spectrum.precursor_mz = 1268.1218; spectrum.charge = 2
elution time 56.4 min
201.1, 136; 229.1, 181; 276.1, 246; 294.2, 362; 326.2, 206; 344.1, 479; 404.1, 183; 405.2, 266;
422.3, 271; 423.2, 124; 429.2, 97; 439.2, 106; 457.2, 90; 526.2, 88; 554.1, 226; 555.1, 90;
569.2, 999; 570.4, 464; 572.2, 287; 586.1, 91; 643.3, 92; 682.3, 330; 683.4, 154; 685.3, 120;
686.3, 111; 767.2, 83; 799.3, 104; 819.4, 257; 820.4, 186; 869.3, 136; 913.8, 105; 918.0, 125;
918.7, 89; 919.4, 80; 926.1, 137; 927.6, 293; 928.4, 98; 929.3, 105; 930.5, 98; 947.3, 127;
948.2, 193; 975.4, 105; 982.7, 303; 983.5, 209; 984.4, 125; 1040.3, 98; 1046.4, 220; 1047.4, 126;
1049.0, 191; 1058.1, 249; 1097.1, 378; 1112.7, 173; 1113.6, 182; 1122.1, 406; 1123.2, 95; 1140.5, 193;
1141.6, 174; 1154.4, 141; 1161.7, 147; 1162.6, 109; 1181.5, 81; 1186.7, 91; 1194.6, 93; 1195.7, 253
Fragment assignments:
m/z 294.2: y2
m/z 422.3: y3
m/z 569.2: y4
m/z 682.3: y5
m/z 819.4: y6
m/z 1046.4: y8
m/z 1161.7: y9
m/z 926.1: y15++
m/z 982.7: y16++
m/z 229.1: b2
m/z 344.1: b3
m/z 457.2: b4
m/z 572.2: b5
m/z 685.3: b6
m/z 799.3: b7
m/z 1140.5: b10
m/z 276.1: y2-H2O
m/z 404.1: y3-H2O
m/z 326.2: b3-H2O
m/z 439.2: b4-H2O
m/z 554.1: b5-H2O
m/z 929.3: b8-NH3
m/z 201.1: a2
m/z 429.2: a4
m/z 975.4: a9
m/z 555.1: b5-H2O isotope
m/z 570.4: y4 isotope
m/z 683.4: y5 isotope
m/z 1047.4: y8 isotope
m/z 1141.6: b10 isotope
m/z 1162.6: y9 isotope
Peptide: EVDLDLNFGHAYDVQHIFQFK
Confidence: 0.99
Mods: none; Formula: C118H167N29O34; Calculated mass: 2534.2230 Da; Precursor mass error: +2.4 ppm; Explained intensity: 58%; Bond coverage: 14 of 20; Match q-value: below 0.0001; Organism: Bacillus subtilis; Precursor neutral mass: 2534.229 Da; Order not shown by the fragments: E1-V2, F8-H10, A11-Y12, V14-Q15, F20-K21

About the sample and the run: The sample was taken from Bacillus subtilis subsp. subtilis NCIB 3610 = ATCC 6051 = DSM 10. Experimental condition: strain: NCIB 3610; material: pellicle biofilm cells; time: 28 h. Digestion of the proteins employed trypsin. Fragmentation | HCD. Expect fragment mass errors of up to 0.5 m/z.